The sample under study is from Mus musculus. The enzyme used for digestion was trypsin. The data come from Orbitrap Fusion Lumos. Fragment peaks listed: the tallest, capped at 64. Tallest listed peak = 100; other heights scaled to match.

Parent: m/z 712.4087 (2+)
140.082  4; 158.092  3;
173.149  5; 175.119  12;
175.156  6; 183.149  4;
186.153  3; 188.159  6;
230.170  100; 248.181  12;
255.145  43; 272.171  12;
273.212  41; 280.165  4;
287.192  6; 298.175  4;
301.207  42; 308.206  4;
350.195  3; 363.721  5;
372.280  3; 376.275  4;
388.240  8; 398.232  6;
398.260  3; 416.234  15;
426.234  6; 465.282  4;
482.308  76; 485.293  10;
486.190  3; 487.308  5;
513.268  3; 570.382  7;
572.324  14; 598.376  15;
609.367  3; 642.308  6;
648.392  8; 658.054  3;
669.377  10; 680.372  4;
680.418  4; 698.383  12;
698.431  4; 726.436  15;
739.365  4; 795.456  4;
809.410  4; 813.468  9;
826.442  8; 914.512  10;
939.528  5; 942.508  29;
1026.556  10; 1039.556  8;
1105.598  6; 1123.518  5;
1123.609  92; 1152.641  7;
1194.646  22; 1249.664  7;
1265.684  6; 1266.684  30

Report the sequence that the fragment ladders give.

Precursor m/z 712.4087, charge 2+, neutral mass 1422.803 Da.

We read the y series from the C-terminus, starting from water plus a proton (19.018):
y1 175.119: +156.101 = R
y2 272.171: +97.052 = P
y4 482.308: +210.137 = a gap that could be L/I + P
y6 698.383: +216.075 = a gap that could be D + T, or E + S
y7 826.442: +128.059 = Q
y8 939.528: +113.086 = L/I
y9 1026.556: +87.028 = S
y10 1123.609: +97.053 = P
Delta (MH+ - last y): 300.20 = A with the terminal +229.16

The b series is read from the N-terminus and starts from a proton (1.007):
b1 301.207: +300.200 = A with the terminal +229.16
b2 398.260: +97.053 = P
b3 485.293: +87.033 = S
b4 598.376: +113.083 = L/I
b5 726.436: +128.060 = Q
b6 813.468: +87.032 = S
b7 942.508: +129.040 = E
b8 1039.556: +97.048 = P
b9 1152.641: +113.085 = L/I
Going from the last b ion to the whole peptide (MH+ minus water): 253.16 = a gap that could be P + R

(+229.16)-APSLQSEPLPR is the matched peptide, and its calculated mass is 1422.803 Da. Telling L from I takes more than these masses.

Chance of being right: 99%
Peak assignments: {"y1-NH3": 158.09, "y1": 175.12, "whole tag": 230.17, "y2-NH3": 255.15, "y2": 272.17, "a1": 273.21, "internal-PSL-H2O": 280.17, "internal-PSL": 298.18, "b1": 301.21, "b2": 398.26, "internal-PSLQ": 426.23, "y4-NH3": 465.28, "y4": 482.31, "b3": 485.29, "internal-PSLQS": 513.27, "a4": 570.38, "b4": 598.38, "internal-PSLQSE": 642.31, "y6-H2O": 680.37, "y6": 698.38, "b5": 726.44, "b6-H2O": 795.46, "y7-NH3": 809.41, "b6": 813.47, "y7": 826.44, "a7": 914.51, "y8": 939.53, "b7": 942.51, "y9": 1026.56, "b8": 1039.56, "y10-H2O": 1105.60, "y10": 1123.61, "b9": 1152.64}